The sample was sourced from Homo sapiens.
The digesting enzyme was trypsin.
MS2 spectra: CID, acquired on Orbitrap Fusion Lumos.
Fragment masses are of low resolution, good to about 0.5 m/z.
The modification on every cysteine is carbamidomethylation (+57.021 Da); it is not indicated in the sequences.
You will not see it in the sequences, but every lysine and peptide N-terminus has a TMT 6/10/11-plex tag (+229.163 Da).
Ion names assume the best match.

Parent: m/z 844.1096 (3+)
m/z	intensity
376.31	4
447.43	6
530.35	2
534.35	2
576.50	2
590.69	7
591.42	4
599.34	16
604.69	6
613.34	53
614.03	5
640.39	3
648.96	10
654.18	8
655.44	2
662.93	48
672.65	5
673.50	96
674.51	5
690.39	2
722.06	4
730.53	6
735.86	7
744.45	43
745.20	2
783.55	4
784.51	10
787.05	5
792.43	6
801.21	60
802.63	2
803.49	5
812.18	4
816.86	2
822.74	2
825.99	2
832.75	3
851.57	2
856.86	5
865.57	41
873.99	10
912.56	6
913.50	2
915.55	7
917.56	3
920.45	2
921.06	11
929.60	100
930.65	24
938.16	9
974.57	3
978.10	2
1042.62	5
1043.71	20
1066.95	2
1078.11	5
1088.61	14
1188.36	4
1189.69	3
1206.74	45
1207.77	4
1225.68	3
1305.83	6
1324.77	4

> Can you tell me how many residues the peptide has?
Residues: 18.

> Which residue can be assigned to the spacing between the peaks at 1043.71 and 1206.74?
That is a gap of 163.03, so it matches tyrosine (Y) (residue mass 163.06).

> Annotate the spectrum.
ion	m/z
y1	376.31
y2	447.43
b3	530.35
y3	576.50
b9++	613.34
y4-H2O	655.44
b10++	662.93
y4	673.50
y4 M+1	674.51
b4	690.39
y10++	722.06
b11++	744.45
y5-H2O	783.55
y5-NH3	784.51
b12++	801.21
b5	803.49
b13++	865.57
b6	917.56
b14++	929.60
b7	974.57
b16++	1042.62
y7	1043.71
b17++	1078.11
b8	1088.61
y8-NH3	1189.69
y8	1206.74
y8 M+1	1207.77
b9	1225.68
y9	1305.83
b10	1324.77

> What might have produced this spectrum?
1. SNVCINGNHVYLEQPEAK: 99%

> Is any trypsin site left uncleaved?
The peptide contains none.

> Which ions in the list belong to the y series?
y1, y2, y3, y4, y7, y8, y9 and y10.